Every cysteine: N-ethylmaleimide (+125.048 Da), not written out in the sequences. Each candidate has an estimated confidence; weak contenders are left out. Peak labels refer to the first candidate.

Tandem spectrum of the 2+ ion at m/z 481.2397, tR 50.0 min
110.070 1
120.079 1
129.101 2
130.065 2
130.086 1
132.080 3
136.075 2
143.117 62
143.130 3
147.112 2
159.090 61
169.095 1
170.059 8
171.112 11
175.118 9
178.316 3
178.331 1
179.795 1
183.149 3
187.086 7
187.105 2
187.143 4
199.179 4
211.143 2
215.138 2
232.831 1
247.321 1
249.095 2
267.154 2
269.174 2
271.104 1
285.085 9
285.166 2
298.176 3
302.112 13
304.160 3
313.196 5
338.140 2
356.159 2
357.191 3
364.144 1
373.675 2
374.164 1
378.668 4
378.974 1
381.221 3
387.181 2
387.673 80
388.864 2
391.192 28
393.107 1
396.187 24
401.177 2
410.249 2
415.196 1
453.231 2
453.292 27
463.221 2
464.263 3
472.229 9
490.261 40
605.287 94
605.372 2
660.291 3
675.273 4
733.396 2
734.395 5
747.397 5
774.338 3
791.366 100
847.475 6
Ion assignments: 143.117 -> a2, 159.090 -> Imm-W, 171.112 -> b2, 175.118 -> y1, 302.112 -> internal-WD, 304.160 -> y2, 357.191 -> b3, 374.164 -> y3-NH3, 387.181 -> y6-H2O 2+, 387.673 -> y6-NH3 2+, 391.192 -> y3, 396.187 -> y6 2+, 401.177 -> internal-WDV, 415.196 -> internal-LWD, 472.229 -> prec-H2O 2+, 490.261 -> y4, 605.287 -> y5, 774.338 -> y6-NH3, 791.366 -> y6
Candidate sequences: {"GLWDVSER": "99%"}
Mods: none; Theoretical neutral mass: 960.4665 Da; Matched intensity: 77%; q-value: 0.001; Measured neutral mass: 960.465 Da; Order taken from the database: G1-L2

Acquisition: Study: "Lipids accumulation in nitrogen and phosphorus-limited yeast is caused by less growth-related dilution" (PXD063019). The study's record names Yarrowia lipolytica and Rhodotorula toruloides. The proteins were cleaved with trypsin. These are HCD spectra.